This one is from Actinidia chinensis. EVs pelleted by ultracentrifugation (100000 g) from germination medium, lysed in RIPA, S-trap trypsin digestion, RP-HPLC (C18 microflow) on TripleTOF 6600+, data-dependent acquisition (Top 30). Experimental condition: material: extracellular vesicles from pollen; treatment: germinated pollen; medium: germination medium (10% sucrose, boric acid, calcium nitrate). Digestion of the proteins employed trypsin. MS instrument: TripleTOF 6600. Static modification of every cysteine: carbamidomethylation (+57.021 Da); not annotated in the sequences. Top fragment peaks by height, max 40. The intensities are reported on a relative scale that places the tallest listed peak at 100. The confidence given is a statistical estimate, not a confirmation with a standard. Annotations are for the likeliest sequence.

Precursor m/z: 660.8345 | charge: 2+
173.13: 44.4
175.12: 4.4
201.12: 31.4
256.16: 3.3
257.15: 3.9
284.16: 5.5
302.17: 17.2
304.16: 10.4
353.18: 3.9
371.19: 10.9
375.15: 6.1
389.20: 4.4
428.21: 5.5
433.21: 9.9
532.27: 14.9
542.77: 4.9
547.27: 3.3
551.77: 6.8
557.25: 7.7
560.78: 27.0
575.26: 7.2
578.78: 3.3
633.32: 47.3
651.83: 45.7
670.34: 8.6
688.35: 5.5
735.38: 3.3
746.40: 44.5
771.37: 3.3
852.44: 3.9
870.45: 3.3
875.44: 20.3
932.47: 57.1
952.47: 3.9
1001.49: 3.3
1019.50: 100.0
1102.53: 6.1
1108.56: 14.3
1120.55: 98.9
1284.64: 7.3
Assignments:
- y1, 175.12
- y2, 304.16
- y3, 433.21
- y4, 532.27
- y5, 633.32
- y6, 746.40
- y7, 875.44
- y8, 932.47
- y9, 1019.50
- y10, 1120.55
- y10^2, 560.78
- b2, 201.12
- b3, 302.17
- b4, 389.20
- b6, 575.26
- b7, 688.35
- y9-H2O, 1001.49
- y10-H2O, 1102.53
- y10-H2O^2, 551.77
- b3-H2O, 284.16
- b4-H2O, 371.19
- b5-H2O, 428.21
- b6-H2O, 557.25
- b7-H2O, 670.34
- b8-H2O, 771.37
- b9-H2O, 870.45
- a2, 173.13
- a6, 547.27
- precursor-H2O^2, 651.83
Candidates:
#1 SLTSGELTVEER: 0.99
Modifications: none
Elemental formula: C54H93N15O23
Explained intensity: 92%
Backbone bonds with an ion: 10 of 11
Measured neutral mass: 1319.654 Da
Order not shown by the fragments: S1-L2